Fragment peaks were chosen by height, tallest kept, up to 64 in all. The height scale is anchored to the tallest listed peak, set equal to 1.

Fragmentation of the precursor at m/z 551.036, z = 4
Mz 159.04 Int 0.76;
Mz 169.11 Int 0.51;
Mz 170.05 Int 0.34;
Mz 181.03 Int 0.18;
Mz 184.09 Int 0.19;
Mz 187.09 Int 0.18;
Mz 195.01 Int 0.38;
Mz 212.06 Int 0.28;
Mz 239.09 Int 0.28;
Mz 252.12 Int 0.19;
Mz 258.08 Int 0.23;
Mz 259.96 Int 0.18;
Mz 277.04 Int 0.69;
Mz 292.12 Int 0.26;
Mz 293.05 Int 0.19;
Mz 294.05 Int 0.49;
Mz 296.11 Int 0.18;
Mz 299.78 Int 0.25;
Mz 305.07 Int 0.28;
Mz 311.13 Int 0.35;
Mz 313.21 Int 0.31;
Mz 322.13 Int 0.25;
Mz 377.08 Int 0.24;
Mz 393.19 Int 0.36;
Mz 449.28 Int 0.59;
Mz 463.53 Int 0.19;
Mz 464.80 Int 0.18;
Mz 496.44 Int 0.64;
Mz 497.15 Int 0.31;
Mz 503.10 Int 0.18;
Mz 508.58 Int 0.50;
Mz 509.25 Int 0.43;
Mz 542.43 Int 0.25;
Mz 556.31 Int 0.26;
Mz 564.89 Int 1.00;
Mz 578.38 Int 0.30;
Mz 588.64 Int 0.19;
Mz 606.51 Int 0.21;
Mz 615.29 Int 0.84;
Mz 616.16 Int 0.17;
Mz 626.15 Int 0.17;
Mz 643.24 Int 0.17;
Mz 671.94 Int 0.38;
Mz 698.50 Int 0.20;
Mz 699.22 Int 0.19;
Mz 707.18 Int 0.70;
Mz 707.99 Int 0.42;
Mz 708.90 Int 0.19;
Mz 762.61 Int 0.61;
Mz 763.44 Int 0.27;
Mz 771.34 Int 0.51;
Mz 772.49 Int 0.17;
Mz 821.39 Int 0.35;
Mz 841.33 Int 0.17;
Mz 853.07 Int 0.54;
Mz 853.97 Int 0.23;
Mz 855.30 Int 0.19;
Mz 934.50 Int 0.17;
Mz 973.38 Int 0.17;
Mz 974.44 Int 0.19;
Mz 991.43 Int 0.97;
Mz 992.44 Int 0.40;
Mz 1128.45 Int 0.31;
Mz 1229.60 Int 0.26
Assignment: NPVWYQALTHGLNEEQR[Label:13C(6)15N(4)]K[Label:13C(6)15N(2)], almost certain, 99%
Mods: a heavy SILAC label on R17 and a heavy SILAC label on K18 | Chemical formula: C85[13C]12H147N23[15N]6O29 | Monoisotopic mass: 2200.1144 Da | Bond coverage: 12 of 17 | Protein: Importin-7 (IPO7, O95373) | Neutral mass: 2200.115 Da
Matched peaks: 159.04 -> imm W, 184.09 -> a2, 195.01 -> b2-NH3, 212.06 -> b2, 294.05 -> b3-NH3, 311.13 -> b3, 377.08 -> y9^3, 449.28 -> y3, 496.44 -> y8^2, 497.15 -> b4, 564.89 -> y9^2, 578.38 -> y4, 615.29 -> y10^2, 643.24 -> b5-NH3, 671.94 -> y11^2, 698.50 -> y12-H2O^2, 707.18 -> y5 or y12^2, 771.34 -> y13^2, 821.39 -> y6, 841.33 -> b7-H2O, 853.07 -> y14^2, 934.50 -> y7, 973.38 -> y8-H2O, 974.44 -> y8-NH3, 991.43 -> y8, 992.44 -> y8+i, 1128.45 -> y9, 1229.60 -> y10

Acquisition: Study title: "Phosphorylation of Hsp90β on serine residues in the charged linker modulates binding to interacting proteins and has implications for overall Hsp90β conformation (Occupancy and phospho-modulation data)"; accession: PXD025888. This one is from Homo sapiens. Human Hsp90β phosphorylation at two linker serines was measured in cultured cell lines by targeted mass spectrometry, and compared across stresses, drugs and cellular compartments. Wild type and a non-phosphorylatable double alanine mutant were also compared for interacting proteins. MS used: Orbitrap Fusion. Fragment tolerance: 0.5 m/z.